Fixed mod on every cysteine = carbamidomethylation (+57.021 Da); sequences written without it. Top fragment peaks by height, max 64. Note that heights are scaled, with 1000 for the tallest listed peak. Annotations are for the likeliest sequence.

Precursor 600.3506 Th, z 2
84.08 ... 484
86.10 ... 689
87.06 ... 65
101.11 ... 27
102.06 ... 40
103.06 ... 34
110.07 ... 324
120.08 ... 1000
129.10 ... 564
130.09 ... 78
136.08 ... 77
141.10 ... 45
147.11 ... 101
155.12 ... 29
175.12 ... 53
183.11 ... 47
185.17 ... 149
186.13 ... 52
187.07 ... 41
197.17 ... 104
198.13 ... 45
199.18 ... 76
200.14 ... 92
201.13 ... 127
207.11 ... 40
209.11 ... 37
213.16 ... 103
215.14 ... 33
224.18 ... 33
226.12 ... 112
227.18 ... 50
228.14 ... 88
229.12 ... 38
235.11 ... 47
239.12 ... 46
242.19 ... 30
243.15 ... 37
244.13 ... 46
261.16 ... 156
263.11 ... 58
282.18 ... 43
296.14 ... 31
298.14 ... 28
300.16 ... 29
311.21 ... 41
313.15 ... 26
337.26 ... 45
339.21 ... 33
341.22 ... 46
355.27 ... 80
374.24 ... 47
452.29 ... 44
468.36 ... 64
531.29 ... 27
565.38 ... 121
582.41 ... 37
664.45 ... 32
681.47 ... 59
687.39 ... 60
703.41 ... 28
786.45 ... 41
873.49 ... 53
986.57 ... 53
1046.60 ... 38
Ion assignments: none
Likeliest peptide: no reliable match
Measured neutral mass: 1198.687 Da

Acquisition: Taxonomy: Borreliella burgdorferi. The sample: strain: B31; time: stationary phase; method: Q Exactive.